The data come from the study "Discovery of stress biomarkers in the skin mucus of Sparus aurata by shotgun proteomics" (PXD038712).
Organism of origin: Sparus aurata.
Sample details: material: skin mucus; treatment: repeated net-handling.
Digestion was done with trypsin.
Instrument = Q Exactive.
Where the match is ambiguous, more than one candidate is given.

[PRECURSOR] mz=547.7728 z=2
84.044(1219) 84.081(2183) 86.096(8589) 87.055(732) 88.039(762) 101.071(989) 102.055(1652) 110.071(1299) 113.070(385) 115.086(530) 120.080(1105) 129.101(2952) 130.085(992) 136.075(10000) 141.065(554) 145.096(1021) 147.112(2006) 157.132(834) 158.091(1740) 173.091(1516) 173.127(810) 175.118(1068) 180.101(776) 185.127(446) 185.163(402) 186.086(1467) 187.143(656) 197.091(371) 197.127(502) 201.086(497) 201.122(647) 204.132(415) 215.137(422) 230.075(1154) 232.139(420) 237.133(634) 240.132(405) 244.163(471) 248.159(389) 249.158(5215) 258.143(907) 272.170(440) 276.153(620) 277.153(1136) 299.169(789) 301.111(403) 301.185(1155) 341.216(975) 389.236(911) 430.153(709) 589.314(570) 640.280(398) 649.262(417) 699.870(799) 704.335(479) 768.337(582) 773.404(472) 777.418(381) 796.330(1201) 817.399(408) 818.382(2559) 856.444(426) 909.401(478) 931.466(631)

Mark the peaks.
- immonium Y, 136.075
- immonium L/I, 86.096
- a2, 249.158
- y1-H2O, 129.101
- y7, 818.382
- immonium K-NH3, 84.081
- y1, 147.112
- immonium E, 102.055
- int(AE-CO), 173.091
- immonium E-H2O, 84.044
- int(ND), 230.075
- b2, 277.153
- y1-NH3, 130.085
- y3, 389.236
- y2-H2O, 258.143
- immonium D, 88.039
- immonium N, 87.055
- int(NDAE), 430.153
- y8, 931.466
- y2, 276.153
- y5, 589.314
- int(AE), 201.086
- y6, 704.335
- int(NDA), 301.111

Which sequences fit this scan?
YLNDAELEK (near certain, 99%)

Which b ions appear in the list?
b2.

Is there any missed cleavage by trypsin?
Count: 0.

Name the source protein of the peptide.
Deoxynucleoside triphosphate triphosphohydrolase SAMHD1 (SAMHD1, A0A671W7M4), residues 71 to 79.